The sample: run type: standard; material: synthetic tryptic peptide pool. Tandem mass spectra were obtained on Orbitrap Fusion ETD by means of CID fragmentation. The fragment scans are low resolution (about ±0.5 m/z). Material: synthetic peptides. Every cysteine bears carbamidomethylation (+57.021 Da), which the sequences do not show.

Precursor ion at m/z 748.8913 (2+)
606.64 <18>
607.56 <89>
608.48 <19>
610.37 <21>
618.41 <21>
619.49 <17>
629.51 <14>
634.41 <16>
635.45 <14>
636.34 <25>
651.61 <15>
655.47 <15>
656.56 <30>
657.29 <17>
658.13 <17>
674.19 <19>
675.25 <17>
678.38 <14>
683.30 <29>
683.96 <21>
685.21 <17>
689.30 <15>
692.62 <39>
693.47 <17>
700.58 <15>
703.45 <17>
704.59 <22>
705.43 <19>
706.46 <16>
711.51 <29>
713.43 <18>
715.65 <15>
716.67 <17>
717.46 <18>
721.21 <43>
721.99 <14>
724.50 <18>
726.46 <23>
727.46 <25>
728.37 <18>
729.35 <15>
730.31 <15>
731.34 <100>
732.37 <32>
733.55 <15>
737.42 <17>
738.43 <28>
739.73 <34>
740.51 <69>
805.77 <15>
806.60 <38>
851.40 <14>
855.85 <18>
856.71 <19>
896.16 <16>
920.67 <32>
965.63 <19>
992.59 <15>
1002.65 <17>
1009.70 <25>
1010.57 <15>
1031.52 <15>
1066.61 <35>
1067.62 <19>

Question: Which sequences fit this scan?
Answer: ADIMTNLQDIIHL
Estimated probability: 99%

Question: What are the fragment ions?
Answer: y5 610.37 | y6 738.43 | y7 851.40 | y8 965.63 | y9 1066.61 | parent-H2O++ 739.73 | y9 13C 1067.62

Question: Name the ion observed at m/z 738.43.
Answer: The identity of the m/z 738.43 peak is y6: the last 6 residues (QDIIHL), charge 1+.

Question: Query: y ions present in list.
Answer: y5, y6, y7, y8 and y9.